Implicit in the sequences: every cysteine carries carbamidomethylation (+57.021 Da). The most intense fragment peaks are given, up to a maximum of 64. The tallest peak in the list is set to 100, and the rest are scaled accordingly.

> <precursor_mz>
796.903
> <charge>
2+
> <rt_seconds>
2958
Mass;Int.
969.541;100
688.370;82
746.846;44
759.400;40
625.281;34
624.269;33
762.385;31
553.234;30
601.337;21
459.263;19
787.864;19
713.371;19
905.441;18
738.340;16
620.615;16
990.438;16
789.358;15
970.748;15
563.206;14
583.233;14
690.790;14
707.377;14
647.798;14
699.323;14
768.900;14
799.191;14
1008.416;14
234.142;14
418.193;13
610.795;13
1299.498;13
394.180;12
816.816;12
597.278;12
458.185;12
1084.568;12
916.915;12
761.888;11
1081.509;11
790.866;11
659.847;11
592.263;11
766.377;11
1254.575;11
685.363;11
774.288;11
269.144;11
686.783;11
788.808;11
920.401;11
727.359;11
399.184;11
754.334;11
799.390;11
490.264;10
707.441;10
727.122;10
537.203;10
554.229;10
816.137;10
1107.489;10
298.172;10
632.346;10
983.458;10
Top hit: APGPWDPLASAAGVQR
Chance of being right: 90%
Calculated monoisotopic mass: 1591.8107 Da | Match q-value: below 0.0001 | Precursor neutral mass: 1591.791 Da | Stretches of unproven order: A1-W5, P7-L8, G13-R16
What each peak is:
459.263: y4+
601.337: y6+ +AA
688.370: y7+ +S
759.400: y8+ +A
969.541: y10+ +PL
1084.568: y11+ +D
624.269: b6+
905.441: b9+ +PLA
553.234: PGPWD internal

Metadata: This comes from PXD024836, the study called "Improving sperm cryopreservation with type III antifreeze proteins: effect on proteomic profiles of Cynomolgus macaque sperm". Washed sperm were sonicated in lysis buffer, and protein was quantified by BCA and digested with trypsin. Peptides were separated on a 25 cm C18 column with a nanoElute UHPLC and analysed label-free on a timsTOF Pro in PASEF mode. Experimental condition: organism: Macaca fascicularis; material: sperm. Protease for the digest: trypsin. MS/MS acquired on timsTOF Pro.